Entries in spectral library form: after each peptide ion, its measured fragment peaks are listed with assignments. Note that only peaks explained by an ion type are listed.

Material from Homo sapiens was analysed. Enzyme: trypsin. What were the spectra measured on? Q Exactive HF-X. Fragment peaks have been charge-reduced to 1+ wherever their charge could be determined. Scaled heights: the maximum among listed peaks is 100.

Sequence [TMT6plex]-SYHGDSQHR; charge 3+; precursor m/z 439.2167
101.071 (Intensität 7) immonium Q
110.071 (Intensität 100) immonium H
112.087 (Intensität 5) immonium R-NH3
136.076 (Intensität 4) immonium Y
157.108 (Intensität 3) y1-H2O
158.093 (Intensität 12) y1-NH3
175.119 (Intensität 43) y1
195.088 (Intensität 3) HG internal
216.098 (Intensität 1) SQ internal
230.170 (Intensität 25) whole tag
264.135 (Intensität 6) y4^2
295.152 (Intensität 3) y2-NH3
312.178 (Intensität 2) y2
317.202 (Intensität 22) b1
395.190 (Intensität 5) b5^2
418.692 (Intensität 3) y7^2
433.213 (Intensität 3) parent-H2O^3
452.272 (Intensität 14) a2
480.267 (Intensität 38) b2
527.269 (Intensität 19) y4
589.330 (Intensität 11) a3
617.325 (Intensität 9) b3
642.294 (Intensität 6) y5
682.289 (Intensität 2) y6-NH3
699.317 (Intensität 22) y6
789.376 (Intensität 3) b5
ID confidence: 0.99

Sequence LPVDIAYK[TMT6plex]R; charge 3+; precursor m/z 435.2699
112.087 (Intensität 5) immonium R-NH3
136.076 (Intensität 8) immonium Y
158.092 (Intensität 4) y1-NH3
175.119 (Intensität 44) y1
183.149 (Intensität 17) a2
211.144 (Intensität 11) b2
230.170 (Intensität 30) whole tag
266.692 (Intensität 3) y2^2
300.155 (Intensität 8) DIA internal
312.155 (Intensität 45) PVD internal
328.186 (Intensität 7) VDI internal
348.224 (Intensität 4) y3^2
397.244 (Intensität 4) a4
425.239 (Intensität 6) b4
440.284 (Intensität 100) y5^2
489.287 (Intensität 4) y6-NH3^2
496.275 (Intensität 3) PVDIA internal
497.798 (Intensität 90) y6^2
515.350 (Intensität 15) y2-NH3
592.367 (Intensität 6) AYK[TMT6plex] internal
678.414 (Intensität 25) y3-NH3
695.439 (Intensität 6) y3
749.452 (Intensität 31) y4-NH3
766.477 (Intensität 44) y4
862.536 (Intensität 3) y5-NH3
879.561 (Intensität 6) y5
977.560 (Intensität 3) y6-NH3
994.586 (Intensität 5) y6
1093.656 (Intensität 4) y7
1173.690 (Intensität 5) y8-NH3
ID confidence: 0.99

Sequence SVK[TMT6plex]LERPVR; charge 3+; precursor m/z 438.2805
102.055 (Intensität 8) immonium E
112.087 (Intensität 15) immonium R-NH3
157.108 (Intensität 4) y1-H2O
158.092 (Intensität 10) y1-NH3
159.113 (Intensität 100) a2
169.134 (Intensität 8) PV-CO internal
175.119 (Intensität 74) y1
186.123 (Intensität 3) y3^2
187.108 (Intensität 14) b2
197.128 (Intensität 6) PV internal
230.170 (Intensität 77) whole tag
272.687 (Intensität 3) b3^2
274.188 (Intensität 4) y2
353.229 (Intensität 3) y3-H2O
354.213 (Intensität 11) y3-NH3
371.240 (Intensität 36) y3
385.237 (Intensität 4) y6^2
399.234 (Intensität 3) LER internal
457.333 (Intensität 3) VK[TMT6plex] internal
510.314 (Intensität 15) y4-NH3
516.370 (Intensität 4) a3
527.341 (Intensität 54) y4
544.366 (Intensität 32) b3
555.354 (Intensität 30) y7-NH3^2
639.356 (Intensität 22) y5-NH3
657.448 (Intensität 3) b4
752.440 (Intensität 21) y6-NH3
786.489 (Intensität 4) b5
914.596 (Intensität 4) a6
942.591 (Intensität 7) b6
1208.770 (Intensität 4) y8-NH3
ID confidence: 0.99